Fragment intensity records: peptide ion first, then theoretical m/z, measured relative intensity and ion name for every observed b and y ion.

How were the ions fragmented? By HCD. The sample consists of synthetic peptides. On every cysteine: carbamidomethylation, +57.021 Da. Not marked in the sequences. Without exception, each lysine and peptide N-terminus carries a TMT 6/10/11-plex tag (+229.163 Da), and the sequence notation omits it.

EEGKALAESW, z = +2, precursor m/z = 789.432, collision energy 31
205.097: 0.050 "y1", 292.129: 0.070 "y2", 359.213: 0.130 "b1", 487.290: 0.190 "b5++",
488.255: 0.130 "b2", 543.832: 0.450 "b6++", 545.277: 0.020 "b3", 579.350: 0.440 "b7++",
643.871: 1.000 "b8++", 687.387: 0.530 "b9++", 902.535: 0.050 "b4", 973.572: 0.050 "b5",
1033.588: 0.030 "y7", 1086.656: 0.060 "b6", 1090.609: 0.100 "y8", 1157.693: 0.030 "b7",
1219.652: 0.100 "y9", 1286.736: 0.030 "b8", 1373.768: 0.010 "b9"

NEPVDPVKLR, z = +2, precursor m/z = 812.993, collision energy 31
175.119: 0.050 "y1", 288.203: 0.010 "y2", 344.213: 0.080 "b1", 421.295: 0.100 "y5++",
473.256: 0.270 "b2", 576.869: 0.050 "y8++", 641.390: 0.020 "y9++", 645.461: 0.010 "y3",
669.377: 0.040 "b4", 725.937: 0.030 "b9++", 784.404: 0.860 "b5", 841.582: 1.000 "y5",
956.609: 0.030 "y6", 1152.730: 0.230 "y8", 1281.773: 0.040 "y9", 1450.867: 0.030 "b9"

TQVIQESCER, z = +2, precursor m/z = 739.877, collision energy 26
175.119: 0.780 "y1", 331.218: 0.500 "b1", 459.276: 0.370 "b2", 551.224: 1.000 "y4",
558.345: 0.650 "b3", 671.429: 0.660 "b4", 680.267: 0.150 "y5", 799.488: 0.500 "b5",
808.325: 0.370 "y6", 921.409: 0.440 "y7", 928.530: 0.990 "b6", 1015.562: 0.190 "b7",
1020.478: 0.310 "y8", 1148.536: 0.580 "y9", 1175.593: 0.170 "b8", 1304.635: 0.690 "b9"

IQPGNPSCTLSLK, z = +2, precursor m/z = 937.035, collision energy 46
343.254: 1.000 "b1", 376.276: 0.420 "y1", 471.313: 0.630 "b2", 489.360: 0.160 "y2",
568.366: 0.020 "b3", 576.392: 0.250 "y3", 625.387: 0.080 "b4", 689.476: 0.080 "y4",
739.430: 0.160 "b5", 790.524: 0.050 "y5", 923.515: 0.010 "b7", 950.554: 0.030 "y6",
1037.586: 0.020 "y7", 1134.639: 0.040 "y8"

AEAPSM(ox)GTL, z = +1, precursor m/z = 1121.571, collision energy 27
301.207: 0.100 "b1", 430.250: 0.410 "b2", 501.287: 1.000 "b3", 598.340: 0.070 "b4",
621.291: 0.400 "y6", 685.372: 0.130 "b5", 692.328: 0.130 "y7", 821.371: 0.030 "y8",
832.407: 0.160 "b6", 889.429: 0.070 "b7", 990.476: 0.180 "b8"

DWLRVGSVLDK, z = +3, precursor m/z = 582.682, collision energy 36
302.697: 0.040 "y3++", 345.197: 0.420 "b1", 376.276: 0.840 "y1", 400.734: 0.350 "b4++",
450.269: 0.040 "b5++", 478.779: 0.040 "b6++", 491.303: 0.540 "y2", 522.295: 0.100 "b7++",
531.276: 0.220 "b2", 551.843: 0.050 "y8++", 571.830: 0.120 "b8++", 604.387: 0.600 "y3",
608.385: 0.060 "y9++", 628.372: 0.120 "b9++", 644.361: 0.170 "b3", 685.885: 1.000 "b10++",
701.424: 0.800 "y10++", 703.455: 0.140 "y4", 790.487: 0.110 "y5", 800.462: 0.030 "b4",
847.509: 0.250 "y6", 946.577: 0.210 "y7", 956.552: 0.020 "b6", 1142.652: 0.050 "b8",
1255.736: 0.030 "b9", 1370.763: 0.060 "b10"

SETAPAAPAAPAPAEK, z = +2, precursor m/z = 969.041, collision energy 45
317.202: 0.350 "b1", 376.276: 0.440 "y1", 446.245: 1.000 "b2", 505.318: 0.230 "y2",
547.292: 0.980 "b3", 576.355: 0.110 "y3", 618.330: 0.830 "b4", 673.408: 0.770 "y4",
715.382: 0.220 "b5", 744.445: 0.100 "y5", 786.419: 0.390 "b6", 841.498: 0.190 "y6",
857.457: 0.220 "b7", 912.535: 0.040 "y7", 954.509: 0.010 "b8", 983.572: 0.010 "y8",
1025.547: 0.030 "b9", 1080.625: 0.020 "y9", 1096.584: 0.010 "b10"

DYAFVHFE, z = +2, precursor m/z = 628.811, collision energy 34
148.060: 0.040 "y1", 295.129: 0.210 "y2", 345.197: 0.080 "b1", 432.188: 0.280 "y3",
481.750: 0.430 "b6++", 508.260: 0.070 "b2", 531.256: 0.020 "y4", 555.284: 0.050 "b7++",
579.298: 0.310 "b3", 726.366: 0.890 "b4", 825.434: 1.000 "b5", 962.493: 0.030 "b6"

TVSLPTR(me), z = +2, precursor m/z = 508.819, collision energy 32
189.135: 1.000 "y1", 331.218: 0.260 "b1", 387.235: 0.120 "y3", 430.286: 0.160 "b2",
500.319: 0.600 "y4", 517.318: 0.340 "b3", 587.351: 0.200 "y5", 630.402: 0.770 "b4",
686.420: 0.260 "y6", 727.455: 0.060 "b5", 828.503: 0.360 "b6"

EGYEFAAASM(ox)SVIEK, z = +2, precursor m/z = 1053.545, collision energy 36
359.213: 0.458 "b1", 376.276: 1.000 "y1", 416.234: 0.271 "b2", 505.318: 0.625 "y2",
579.298: 0.396 "b3", 618.402: 0.500 "y3", 708.340: 0.875 "b4", 717.471: 0.208 "y4",
804.503: 0.229 "y5", 855.409: 0.562 "b5", 926.446: 0.583 "b6", 997.483: 0.479 "b7",
1038.570: 0.042 "y7", 1068.520: 0.354 "b8", 1109.607: 0.021 "y8", 1155.552: 0.146 "b9",
1180.645: 0.021 "y9"

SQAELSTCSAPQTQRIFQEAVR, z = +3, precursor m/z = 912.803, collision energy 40
175.119: 0.860 "y1", 274.187: 0.050 "y2", 317.202: 0.300 "b1", 345.224: 0.360 "y3",
445.261: 0.330 "b2", 474.267: 0.070 "y4", 509.793: 0.030 "y8++", 516.298: 0.310 "b3",
602.326: 0.100 "y5", 645.341: 1.000 "b4", 736.902: 0.090 "y12++", 749.394: 0.230 "y6",
758.425: 0.480 "b5", 772.421: 0.090 "y13++", 815.937: 0.050 "y14++", 845.457: 0.320 "b6",
862.478: 0.180 "y7", 895.952: 0.040 "y15++", 937.965: 0.070 "b15++", 946.504: 0.150 "b7",
989.992: 0.110 "y17++", 1046.534: 0.120 "y18++", 1106.535: 0.090 "b8", 1111.055: 0.040 "y19++",
1146.574: 0.120 "y20++", 1193.567: 0.100 "b9", 1196.592: 0.080 "b19++", 1210.603: 0.060 "y21++",
1264.604: 0.110 "b10"